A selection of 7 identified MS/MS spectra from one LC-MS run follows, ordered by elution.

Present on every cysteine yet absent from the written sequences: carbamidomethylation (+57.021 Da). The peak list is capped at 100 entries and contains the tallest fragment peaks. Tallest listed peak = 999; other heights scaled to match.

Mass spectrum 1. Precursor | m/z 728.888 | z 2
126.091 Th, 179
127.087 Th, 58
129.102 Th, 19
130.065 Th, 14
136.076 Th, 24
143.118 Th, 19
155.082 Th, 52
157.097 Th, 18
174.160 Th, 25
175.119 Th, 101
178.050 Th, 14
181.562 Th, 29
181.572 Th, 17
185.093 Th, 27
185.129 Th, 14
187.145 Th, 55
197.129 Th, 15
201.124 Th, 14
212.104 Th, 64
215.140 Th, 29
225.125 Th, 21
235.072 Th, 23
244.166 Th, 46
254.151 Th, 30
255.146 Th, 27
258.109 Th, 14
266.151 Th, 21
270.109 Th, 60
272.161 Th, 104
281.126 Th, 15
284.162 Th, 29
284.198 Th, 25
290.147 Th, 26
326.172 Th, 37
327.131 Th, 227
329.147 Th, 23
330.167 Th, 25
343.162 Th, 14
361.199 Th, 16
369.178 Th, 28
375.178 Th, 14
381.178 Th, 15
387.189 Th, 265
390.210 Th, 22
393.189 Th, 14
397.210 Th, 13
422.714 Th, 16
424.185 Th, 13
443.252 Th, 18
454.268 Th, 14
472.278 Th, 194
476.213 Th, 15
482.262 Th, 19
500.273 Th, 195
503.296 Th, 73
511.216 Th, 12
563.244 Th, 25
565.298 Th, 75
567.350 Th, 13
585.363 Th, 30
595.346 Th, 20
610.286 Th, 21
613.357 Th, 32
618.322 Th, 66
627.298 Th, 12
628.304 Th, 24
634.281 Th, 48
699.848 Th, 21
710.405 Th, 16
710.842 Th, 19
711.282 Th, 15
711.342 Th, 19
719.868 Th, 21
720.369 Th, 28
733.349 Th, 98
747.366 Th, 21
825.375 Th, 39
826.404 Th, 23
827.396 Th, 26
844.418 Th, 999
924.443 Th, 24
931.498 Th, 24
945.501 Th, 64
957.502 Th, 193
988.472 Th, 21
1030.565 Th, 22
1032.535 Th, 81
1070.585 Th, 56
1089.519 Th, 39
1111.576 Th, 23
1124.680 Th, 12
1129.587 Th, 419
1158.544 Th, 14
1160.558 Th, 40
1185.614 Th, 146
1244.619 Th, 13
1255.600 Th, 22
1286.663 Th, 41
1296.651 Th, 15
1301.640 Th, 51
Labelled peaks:
  844.42 y8
  387.19 b3
  500.27 b4
  472.28 a4
  957.50 y9
  126.09 imm. K(ac)-NH3
  1185.61 y11
  272.16 b2
  175.12 y1
  1070.59 y10
  634.28 y6
  244.17 a2
  1286.66 y12
  613.36 b5
  585.36 a5
  254.15 b2-H2O
  369.18 b3-H2O
  720.37 parent-NH3^2
  290.15 y2
  827.40 y8-NH3
  563.24 y5
  330.17 internal TDI
  826.40 y8-H2O
  747.37 y7
  595.35 b5-H2O
  482.26 b4-H2O
  143.12 a1
  443.25 internal TDII
  422.71 y8^2
  710.41 b6
  476.21 y4
  185.13 internal IA
Putative peptide: K[+42.0106]TDIIPIASGEDR (99%)
Elemental formula: C62H105N17O23
Explained intensity: 54%
Bond coverage: 11 of 12

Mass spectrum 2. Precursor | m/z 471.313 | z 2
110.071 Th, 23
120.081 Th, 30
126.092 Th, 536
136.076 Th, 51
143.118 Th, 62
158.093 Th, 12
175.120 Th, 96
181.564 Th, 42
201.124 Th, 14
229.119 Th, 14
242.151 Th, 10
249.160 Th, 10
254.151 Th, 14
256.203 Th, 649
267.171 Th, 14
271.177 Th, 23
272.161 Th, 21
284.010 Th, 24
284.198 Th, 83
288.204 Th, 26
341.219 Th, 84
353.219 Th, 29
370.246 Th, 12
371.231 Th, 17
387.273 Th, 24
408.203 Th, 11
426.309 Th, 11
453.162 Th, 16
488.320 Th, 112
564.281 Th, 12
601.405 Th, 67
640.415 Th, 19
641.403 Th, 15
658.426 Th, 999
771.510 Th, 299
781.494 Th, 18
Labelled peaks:
  658.43 y6
  256.20 a2
  126.09 imm. K(ac)-NH3
  771.51 y7
  488.32 y4
  175.12 y1
  341.22 b3
  284.20 b2
  601.41 y5
  143.12 a1
  288.20 y2
  387.27 y3
  271.18 y2-NH3
  272.16 internal GLT
  640.42 y6-H2O
  371.23 internal GLTV
  641.40 y6-NH3
  254.15 internal GLT-H2O
  201.12 internal TV
  267.17 b2-NH3
  158.09 y1-NH3
  370.25 y3-NH3
Putative peptide: K[+42.0106]LGLTVIR (98%)
Elemental formula: C43H80N12O11
Explained intensity: 91%
Bond coverage: 7 of 7

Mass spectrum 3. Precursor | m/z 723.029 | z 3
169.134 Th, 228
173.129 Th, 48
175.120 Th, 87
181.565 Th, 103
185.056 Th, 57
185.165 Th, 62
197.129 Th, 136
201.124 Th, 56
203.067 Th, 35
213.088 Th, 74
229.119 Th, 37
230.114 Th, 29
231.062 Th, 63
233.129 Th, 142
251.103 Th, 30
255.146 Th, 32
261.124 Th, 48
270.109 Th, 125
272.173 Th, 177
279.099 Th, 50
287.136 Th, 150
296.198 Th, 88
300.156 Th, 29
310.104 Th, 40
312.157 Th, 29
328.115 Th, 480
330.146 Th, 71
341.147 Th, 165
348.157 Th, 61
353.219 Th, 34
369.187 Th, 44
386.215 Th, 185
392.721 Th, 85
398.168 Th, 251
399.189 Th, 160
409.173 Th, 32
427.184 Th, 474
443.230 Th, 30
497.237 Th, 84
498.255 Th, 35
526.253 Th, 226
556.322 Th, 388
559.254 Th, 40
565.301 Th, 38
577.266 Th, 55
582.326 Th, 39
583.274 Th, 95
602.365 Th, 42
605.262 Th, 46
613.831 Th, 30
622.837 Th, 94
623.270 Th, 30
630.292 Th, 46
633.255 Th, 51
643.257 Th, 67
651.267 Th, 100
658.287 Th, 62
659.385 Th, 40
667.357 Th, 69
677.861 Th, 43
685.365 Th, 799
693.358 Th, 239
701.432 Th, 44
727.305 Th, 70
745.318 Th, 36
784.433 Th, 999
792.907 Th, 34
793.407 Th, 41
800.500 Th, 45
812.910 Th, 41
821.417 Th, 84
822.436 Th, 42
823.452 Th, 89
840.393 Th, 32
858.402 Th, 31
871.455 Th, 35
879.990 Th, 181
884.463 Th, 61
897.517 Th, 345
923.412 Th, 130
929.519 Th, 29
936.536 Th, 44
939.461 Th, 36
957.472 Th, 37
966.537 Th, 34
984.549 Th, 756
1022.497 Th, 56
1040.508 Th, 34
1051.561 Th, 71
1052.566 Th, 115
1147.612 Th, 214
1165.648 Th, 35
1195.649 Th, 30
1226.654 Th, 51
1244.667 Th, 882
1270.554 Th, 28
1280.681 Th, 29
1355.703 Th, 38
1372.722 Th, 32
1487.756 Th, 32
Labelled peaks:
  784.43 y6
  1244.67 y10
  685.37 y5
  984.55 y8
  328.12 b3
  427.18 b4
  556.32 y4
  897.52 y7
  398.17 internal GPDQ
  169.13 internal PV-CO
  526.25 b5
  1147.61 y9
  386.22 y3
  272.17 y2
  341.15 internal PDQ
  399.19 a4
  233.13 internal PY-CO
  197.13 internal PV
  923.41 b9
  270.11 internal GPD
  583.27 b6
  622.84 y10^2
  296.20 internal PVV
  175.12 y1
  392.72 y6^2
  821.42 y14^2
  213.09 internal DP
  330.15 internal PYS-H2O
  667.36 y5-H2O
  231.06 b2
  348.16 internal PYS
  201.12 internal SI
  1226.65 y10-H2O
  261.12 internal PY
  173.13 internal SI-CO
  369.19 y3-NH3
  677.86 y11-H2O^2
  793.41 y13^2 isotope
  812.91 y14-NH3^2
  310.10 b3-H2O
  1355.70 y11-NH3
  565.30 y9-H2O^2
  229.12 internal VE
  939.46 b17-H2O^2
  203.07 a2
  498.26 a5
  966.54 y8-H2O
  792.91 y13^2
  353.22 internal PVVG
  255.15 y2-NH3
  409.17 b4-H2O
  1372.72 y11
  1487.76 y12
  613.83 y10-H2O^2
  251.10 internal YS
  312.16 internal DPV
  300.16 internal EK[+42.0106]
  1270.55 b12
Putative peptide: DDPVVGPDQPYSIVEK[+42.0106]NPR (99%)
Elemental formula: C95H147N25O33
Explained intensity: 78%
Bond coverage: 17 of 18

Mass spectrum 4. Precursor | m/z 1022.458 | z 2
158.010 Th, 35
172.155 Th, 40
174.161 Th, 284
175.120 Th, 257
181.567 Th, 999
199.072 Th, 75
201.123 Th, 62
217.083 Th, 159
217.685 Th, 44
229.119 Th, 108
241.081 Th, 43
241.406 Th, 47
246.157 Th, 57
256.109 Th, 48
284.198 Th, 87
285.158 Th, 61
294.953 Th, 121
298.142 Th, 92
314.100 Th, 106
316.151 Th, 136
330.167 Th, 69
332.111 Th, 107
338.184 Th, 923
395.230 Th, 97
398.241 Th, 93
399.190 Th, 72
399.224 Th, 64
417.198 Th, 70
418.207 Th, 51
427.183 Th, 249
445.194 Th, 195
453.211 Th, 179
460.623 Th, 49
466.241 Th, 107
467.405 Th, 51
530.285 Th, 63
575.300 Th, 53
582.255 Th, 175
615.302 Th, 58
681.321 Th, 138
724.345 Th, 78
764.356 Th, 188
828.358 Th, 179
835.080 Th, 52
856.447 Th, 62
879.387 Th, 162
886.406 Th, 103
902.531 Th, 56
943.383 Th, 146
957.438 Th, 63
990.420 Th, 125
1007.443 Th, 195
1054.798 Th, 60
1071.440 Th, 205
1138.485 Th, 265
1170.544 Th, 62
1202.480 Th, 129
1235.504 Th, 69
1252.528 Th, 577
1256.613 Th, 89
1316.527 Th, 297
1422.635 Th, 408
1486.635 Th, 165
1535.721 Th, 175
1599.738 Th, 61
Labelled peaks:
  338.18 y2
  1252.53 y10-CH4SO
  1422.64 y11-CH4SO
  1316.53 y10
  1138.49 y9-CH4SO
  175.12 y1
  427.18 b4-H2O
  1071.44 y8
  445.19 b4
  1007.44 y8-CH4SO
  764.36 y6-CH4SO
  828.36 y6
  453.21 y3
  582.26 y4
  1535.72 y12-CH4SO
  1486.64 y11
  879.39 y7-CH4SO
  943.38 y7
  681.32 y5
  316.15 b3
  1202.48 y9
  229.12 b2
  332.11 internal DSE
  314.10 internal DSE-H2O
  398.24 internal LK[+42.0106]N
  298.14 b3-H2O
  417.20 a4
  330.17 internal SEL
  201.12 a2
Putative peptide: LDSELK[+42.0106]NMQDM[+15.9949]VEDYR (99%)
Elemental formula: C84H134N22O33S2
Explained intensity: 62%
Bond coverage: 14 of 15

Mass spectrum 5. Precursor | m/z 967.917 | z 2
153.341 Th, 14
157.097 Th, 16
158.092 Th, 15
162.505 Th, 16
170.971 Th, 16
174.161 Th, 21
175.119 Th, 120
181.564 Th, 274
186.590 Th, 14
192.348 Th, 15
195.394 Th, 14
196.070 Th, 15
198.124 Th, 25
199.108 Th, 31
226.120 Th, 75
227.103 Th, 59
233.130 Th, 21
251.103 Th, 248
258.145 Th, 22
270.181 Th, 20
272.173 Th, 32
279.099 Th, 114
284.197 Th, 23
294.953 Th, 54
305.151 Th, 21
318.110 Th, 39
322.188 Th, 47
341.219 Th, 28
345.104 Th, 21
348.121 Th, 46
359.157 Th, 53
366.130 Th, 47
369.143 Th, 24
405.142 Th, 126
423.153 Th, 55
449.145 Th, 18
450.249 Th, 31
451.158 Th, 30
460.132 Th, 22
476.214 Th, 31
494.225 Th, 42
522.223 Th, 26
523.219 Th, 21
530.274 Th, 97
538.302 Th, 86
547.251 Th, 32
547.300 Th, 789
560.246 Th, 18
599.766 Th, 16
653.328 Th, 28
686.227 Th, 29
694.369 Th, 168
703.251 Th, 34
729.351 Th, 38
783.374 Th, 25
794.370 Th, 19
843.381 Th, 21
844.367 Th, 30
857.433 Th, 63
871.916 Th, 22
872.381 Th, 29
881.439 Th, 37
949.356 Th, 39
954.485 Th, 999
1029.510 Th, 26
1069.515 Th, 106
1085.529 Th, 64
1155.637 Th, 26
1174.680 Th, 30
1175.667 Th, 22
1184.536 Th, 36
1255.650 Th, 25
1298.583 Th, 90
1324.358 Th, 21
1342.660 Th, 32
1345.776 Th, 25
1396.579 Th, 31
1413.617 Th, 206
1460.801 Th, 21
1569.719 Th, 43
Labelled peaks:
  954.49 y7
  547.30 y4
  251.10 a2
  1413.62 y11
  694.37 y5
  405.14 b4-H2O
  175.12 y1
  279.10 b2
  1069.52 y8
  530.27 y4-NH3
  1298.58 y10
  226.12 internal PQ
  857.43 y6
  423.15 b4
  359.16 internal SGVD
  322.19 y2
  366.13 b3
  348.12 b3-H2O
  494.23 a5
  1184.54 y9
  450.25 y3
  1396.58 y11-NH3
  522.22 b5
  198.12 internal PQ-CO
  460.13 internal DNDD
  345.10 internal DND
  523.22 internal DPYF
  157.10 internal GV
  158.09 y1-NH3
Putative peptide: DYSGVDNDDPYFPQFR (99%)
Elemental formula: C87H115N21O30
Explained intensity: 69%
Bond coverage: 14 of 15

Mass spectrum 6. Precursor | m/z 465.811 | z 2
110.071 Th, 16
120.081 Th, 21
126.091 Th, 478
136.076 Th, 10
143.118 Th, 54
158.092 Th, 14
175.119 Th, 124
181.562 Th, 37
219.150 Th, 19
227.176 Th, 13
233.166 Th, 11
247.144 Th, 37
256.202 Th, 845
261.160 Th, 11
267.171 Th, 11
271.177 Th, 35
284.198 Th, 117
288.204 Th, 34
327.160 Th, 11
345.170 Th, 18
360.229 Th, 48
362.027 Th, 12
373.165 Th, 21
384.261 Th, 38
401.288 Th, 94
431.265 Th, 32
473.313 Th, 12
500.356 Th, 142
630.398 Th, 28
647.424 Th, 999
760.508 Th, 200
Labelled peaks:
  647.42 y5
  256.20 a2
  126.09 imm. K(ac)-NH3
  760.51 y6
  500.36 y4
  175.12 y1
  284.20 b2
  401.29 y3
  143.12 a1
  360.23 internal IFV
  384.26 y3-NH3
  247.14 internal FV
  271.18 y2-NH3
  288.20 y2
  431.27 b3
  630.40 y5-NH3
  120.08 imm. F
  219.15 internal FV-CO
  158.09 y1-NH3
  227.18 internal LL
  473.31 internal IFVL
  261.16 internal IF
  267.17 b2-NH3
  233.17 internal IF-CO
Putative peptide: K[+42.0106]IFVLLR (98%)
Elemental formula: C46H79N11O9
Explained intensity: 96%
Bond coverage: 6 of 6

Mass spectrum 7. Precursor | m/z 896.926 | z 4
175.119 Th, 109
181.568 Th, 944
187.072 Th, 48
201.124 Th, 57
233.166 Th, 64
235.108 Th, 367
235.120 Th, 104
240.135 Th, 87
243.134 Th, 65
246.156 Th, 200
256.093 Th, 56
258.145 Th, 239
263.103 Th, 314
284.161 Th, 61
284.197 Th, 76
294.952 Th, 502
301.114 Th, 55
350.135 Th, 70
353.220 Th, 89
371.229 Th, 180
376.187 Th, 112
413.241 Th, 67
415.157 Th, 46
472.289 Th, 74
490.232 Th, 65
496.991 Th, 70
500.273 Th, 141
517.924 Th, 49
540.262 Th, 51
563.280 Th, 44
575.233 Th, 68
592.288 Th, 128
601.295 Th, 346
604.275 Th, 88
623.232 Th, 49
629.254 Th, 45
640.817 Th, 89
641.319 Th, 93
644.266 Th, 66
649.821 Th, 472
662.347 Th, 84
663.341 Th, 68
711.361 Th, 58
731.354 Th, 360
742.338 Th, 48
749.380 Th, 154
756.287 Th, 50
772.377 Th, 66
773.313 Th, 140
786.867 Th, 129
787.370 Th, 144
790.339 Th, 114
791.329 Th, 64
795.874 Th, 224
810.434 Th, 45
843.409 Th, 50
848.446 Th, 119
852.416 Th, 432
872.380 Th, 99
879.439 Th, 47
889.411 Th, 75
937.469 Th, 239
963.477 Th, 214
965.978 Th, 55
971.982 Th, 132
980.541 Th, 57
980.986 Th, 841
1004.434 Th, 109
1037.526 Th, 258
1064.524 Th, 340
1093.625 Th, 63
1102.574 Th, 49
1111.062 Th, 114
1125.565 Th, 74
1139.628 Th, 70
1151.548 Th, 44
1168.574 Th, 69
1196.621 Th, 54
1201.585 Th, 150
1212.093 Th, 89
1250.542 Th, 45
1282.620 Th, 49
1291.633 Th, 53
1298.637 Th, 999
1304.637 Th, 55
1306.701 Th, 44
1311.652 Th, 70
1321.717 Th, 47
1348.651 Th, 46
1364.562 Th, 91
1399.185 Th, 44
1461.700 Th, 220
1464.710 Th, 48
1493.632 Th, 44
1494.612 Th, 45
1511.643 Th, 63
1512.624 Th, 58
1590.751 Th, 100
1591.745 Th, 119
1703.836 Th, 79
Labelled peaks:
  1298.64 y12
  980.99 y17^2
  649.82 y12^2
  852.42 y15^2
  235.11 a2
  731.35 y13^2
  601.30 y11^2
  1064.52 y10
  263.10 b2
  1037.53 y18^2
  258.15 internal SK[+42.0106]
  937.47 y16^2
  795.87 y14^2
  1461.70 y13
  963.48 y9
  246.16 y2
  371.23 internal ISK[+42.0106]
  749.38 y7
  1201.59 y11
  787.37 y14-H2O^2 isotope
  500.27 internal SK[+42.0106]LE
  773.31 b7-NH3
  971.98 y17-H2O^2
  786.87 y14-H2O^2
  592.29 y11-H2O^2
  1591.75 y14 isotope
  848.45 y8
  1111.06 y19^2
  790.34 b7
  376.19 b3
  175.12 y1
  1004.43 b9
  235.12 internal PH
  1590.75 y14
  872.38 b8-NH3
  641.32 y12-H2O^2 isotope
  1364.56 b13
  640.82 y12-H2O^2
  1212.09 y21^2
  353.22 internal ISK[+42.0106]-H2O
  604.28 b5
  240.14 internal SK[+42.0106]-H2O
  662.35 y6
  1703.84 y15
  284.20 internal K[+42.0106]L
  889.41 b8
  350.14 internal SDF
  1168.57 y20^2
  413.24 internal K[+42.0106]LE
  644.27 b6-NH3
  490.23 b4
  243.13 internal LE
  1511.64 b14
  201.12 internal IS
  301.11 internal NGE
  843.41 y15-H2O^2
  1282.62 y23-NH3^2
  187.07 internal GE
  1348.65 y24^2
  415.16 internal NNGE
  1494.61 b14-NH3
  1493.63 b14-H2O
Putative peptide: DFLNNGEVDSASDFISK[+42.0106]LEYPHTDVSSSLEAR (99%)
Elemental formula: C155H234N40O58
Explained intensity: 75%
Bond coverage: 25 of 31

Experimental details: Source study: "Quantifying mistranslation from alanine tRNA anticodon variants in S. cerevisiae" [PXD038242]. Taxon: Saccharomyces cerevisiae. Sample conditions: material: cells; medium: medium lacking leucine and uracil. The sample was digested using trypsin. Run on Orbitrap Eclipse, fragmented with HCD.